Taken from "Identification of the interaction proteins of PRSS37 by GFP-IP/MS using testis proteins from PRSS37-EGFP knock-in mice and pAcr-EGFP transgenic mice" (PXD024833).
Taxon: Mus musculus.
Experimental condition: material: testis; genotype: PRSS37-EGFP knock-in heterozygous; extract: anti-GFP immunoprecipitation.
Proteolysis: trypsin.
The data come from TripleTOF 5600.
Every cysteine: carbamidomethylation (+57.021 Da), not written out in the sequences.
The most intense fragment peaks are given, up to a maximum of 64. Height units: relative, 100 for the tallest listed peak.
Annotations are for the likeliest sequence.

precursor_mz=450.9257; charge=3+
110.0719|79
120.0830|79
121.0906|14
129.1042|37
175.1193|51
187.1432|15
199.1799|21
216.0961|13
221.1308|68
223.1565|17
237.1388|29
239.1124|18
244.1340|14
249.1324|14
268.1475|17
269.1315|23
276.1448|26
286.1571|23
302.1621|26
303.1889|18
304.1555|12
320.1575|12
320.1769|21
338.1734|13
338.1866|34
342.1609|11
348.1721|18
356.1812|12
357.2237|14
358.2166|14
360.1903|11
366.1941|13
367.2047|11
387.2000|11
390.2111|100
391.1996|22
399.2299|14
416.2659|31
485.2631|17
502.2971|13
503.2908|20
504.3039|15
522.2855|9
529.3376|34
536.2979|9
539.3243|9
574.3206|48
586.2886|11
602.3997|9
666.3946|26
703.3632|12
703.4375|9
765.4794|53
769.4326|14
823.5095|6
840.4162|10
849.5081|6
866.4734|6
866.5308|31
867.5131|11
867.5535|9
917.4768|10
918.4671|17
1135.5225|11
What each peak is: y1 +R = 175.12; y3 +LQ = 416.27; y4 +L = 529.34; y5 +H = 666.39; y6 +V = 765.48; y7 +T = 866.53; y8²⁺ +H = 502.30; b5 = 586.29; y3-NH3 = 399.23; y7-NH3 = 849.51; a2 = 221.13; int. VHT = 338.19; imm H = 110.07; imm F = 120.08
Top hit: TFVHTVHLLQR (prob. 99%)
Mods: none
Mass error: -1.1 ppm
Share of listed intensity explained: 38%
Bonds covered: 7 of 10
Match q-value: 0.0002
From protein: HECT domain E3 ubiquitin protein ligase 4 (Hectd4, E9Q2E4)
Location: 240-250
Organism: Mus musculus
Measured neutral mass: 1349.755 Da
Order not fixed by the main ion series: T1-V3, L9-Q10